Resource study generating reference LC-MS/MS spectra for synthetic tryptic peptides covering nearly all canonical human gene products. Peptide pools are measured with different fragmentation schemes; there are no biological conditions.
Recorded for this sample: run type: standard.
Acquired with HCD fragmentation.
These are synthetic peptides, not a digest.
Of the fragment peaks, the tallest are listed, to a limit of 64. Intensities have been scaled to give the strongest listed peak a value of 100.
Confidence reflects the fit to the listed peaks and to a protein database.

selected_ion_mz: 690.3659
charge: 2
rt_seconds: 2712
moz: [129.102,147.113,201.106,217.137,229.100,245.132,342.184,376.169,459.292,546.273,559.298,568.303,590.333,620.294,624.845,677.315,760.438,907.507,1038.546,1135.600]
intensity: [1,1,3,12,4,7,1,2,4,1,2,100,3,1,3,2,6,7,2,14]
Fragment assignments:
  147.11 y1 +K
  459.29 y4 +PSK
  590.33 y5 +M
  760.44 y7 +GI
  907.51 y8 +F
  1038.55 y9 +M
  1135.60 y10 +P
  568.30 y10^2+
  624.85 y11^2+ +L
  245.13 b2 +ML
  342.18 b3 +P
  620.29 b5 +MF
  677.32 b6 +G
  129.10 y1-18
  559.30 y10-18^2+
  217.14 a2
  201.11 int PM-28
  229.10 int PM
  376.17 int PMF
  546.27 int PMFGI
Peptide: MLPMFGIMPSKK
How sure: 0.99
PTMs: none; Elemental formula: C63H106N14O14S3; Theoretical neutral mass: 1378.7175 Da; Precursor mass error: -0.2 ppm; Backbone bonds with an ion: 9 of 11